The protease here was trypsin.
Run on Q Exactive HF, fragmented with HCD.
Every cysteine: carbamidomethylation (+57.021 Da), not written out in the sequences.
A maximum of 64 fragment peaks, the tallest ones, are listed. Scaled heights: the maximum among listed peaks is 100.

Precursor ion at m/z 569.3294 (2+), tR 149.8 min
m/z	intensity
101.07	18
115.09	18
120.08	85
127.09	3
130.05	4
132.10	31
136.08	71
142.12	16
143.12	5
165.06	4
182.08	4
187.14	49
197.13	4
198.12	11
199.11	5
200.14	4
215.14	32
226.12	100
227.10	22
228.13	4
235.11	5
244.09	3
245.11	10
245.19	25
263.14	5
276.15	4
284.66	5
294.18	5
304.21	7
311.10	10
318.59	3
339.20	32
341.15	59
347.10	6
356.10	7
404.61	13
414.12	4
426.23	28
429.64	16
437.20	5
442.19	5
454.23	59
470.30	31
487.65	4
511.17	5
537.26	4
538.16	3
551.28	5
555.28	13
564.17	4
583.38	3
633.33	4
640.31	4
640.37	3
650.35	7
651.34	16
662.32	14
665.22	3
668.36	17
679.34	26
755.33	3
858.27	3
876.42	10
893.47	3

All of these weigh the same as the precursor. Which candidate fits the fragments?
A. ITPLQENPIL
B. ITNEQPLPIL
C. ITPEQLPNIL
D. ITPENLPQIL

D, that is, ITPENLPQIL. b and y ions matched: 4 for A, 4 for B, 4 for C and 8 for D.

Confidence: confident, 99%
Ions assigned:
Q immonium: 101.07
y1: 132.10
a2: 187.14
b2-18: 197.13
b2: 215.14
y2: 245.19
b3-18: 294.18
int. LPQ: 339.20
int. PEN: 341.15
int. TPEN: 442.19
int. PENL: 454.23
y4: 470.30
b5-18: 537.26
int. PENLP: 551.28
b5: 555.28
y5: 583.38
a6: 640.37
b6-18: 650.35
b6-17: 651.34
b6: 668.36
int. PENLPQ: 679.34
b8: 893.47